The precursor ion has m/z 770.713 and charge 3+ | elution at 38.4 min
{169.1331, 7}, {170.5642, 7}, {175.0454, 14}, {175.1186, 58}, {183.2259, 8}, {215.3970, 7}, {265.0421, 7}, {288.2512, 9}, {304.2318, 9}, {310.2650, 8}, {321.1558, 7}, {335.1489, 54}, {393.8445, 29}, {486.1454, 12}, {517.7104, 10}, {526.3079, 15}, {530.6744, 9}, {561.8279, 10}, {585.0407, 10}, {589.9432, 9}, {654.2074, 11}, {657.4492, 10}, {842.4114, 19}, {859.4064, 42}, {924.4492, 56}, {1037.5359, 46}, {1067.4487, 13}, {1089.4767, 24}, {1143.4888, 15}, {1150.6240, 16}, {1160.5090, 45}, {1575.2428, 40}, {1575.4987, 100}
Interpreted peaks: 175.1186 = y1 | 526.3079 = y4 | 842.4114 = y7 | 924.4492 = b9 | 1037.5359 = b10 | 1089.4767 = y9 | 1143.4888 = y10-NH3 | 1150.6240 = b11 | 1160.5090 = y10
Call: SVRPSPEGNLLASC(+57.02)SNDHTIR [90%]
Mods: carbamidomethylation on C14
Molecular formula: C94H156N32O34S
Matched intensity: 40%
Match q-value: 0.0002
Order not shown by the fragments: S1-N9, S13-C14, S15-D17, H18-I20

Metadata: The specimen is from Schistosoma mansoni. Sample conditions: material: esophageal fragment of adult worm; time: adult, 45 days after mouse infection. Proteins were cut into peptides with trypsin. Tandem mass spectra were obtained on Q Exactive HF.